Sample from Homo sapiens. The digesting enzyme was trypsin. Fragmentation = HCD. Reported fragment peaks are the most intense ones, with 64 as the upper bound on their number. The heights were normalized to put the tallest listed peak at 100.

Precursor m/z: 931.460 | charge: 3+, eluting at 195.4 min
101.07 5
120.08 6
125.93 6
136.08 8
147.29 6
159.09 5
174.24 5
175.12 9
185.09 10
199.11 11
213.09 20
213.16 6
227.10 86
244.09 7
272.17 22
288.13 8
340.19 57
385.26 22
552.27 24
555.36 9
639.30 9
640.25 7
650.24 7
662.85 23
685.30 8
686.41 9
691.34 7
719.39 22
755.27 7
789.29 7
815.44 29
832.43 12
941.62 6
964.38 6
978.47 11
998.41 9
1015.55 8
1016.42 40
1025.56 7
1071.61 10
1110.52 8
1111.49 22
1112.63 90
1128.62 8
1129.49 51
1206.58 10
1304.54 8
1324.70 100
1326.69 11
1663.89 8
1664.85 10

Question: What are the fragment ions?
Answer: y12 at 1324.70, y10 at 1112.63, internal-PE at 227.10, internal-IPE at 340.19, b10 at 1129.49, b9 at 1016.42, y7 at 815.44, internal-PELPD at 552.27, y12 2+ at 662.85, b10-H2O at 1111.49, y3 at 385.26, y2 at 272.17, y13 2+ at 719.39, internal-PD at 213.09, y15 2+ at 832.43, internal-PE-CO at 199.11, internal-PS at 185.09, y5 at 555.36, b9-H2O at 998.41, internal-PDPSLE at 639.30, y1 at 175.12, y6 at 686.41, y9 at 1015.55, y15 at 1663.89, Q immonium at 101.07

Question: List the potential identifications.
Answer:
* VTEDGEQEQIPELPDPSLEMGILPR - very high

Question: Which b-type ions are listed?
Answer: b9 and b10.

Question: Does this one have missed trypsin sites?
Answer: No site was missed.

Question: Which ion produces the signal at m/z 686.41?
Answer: m/z 686.41 is y6: the last 6 residues (MGILPR), charge 1+.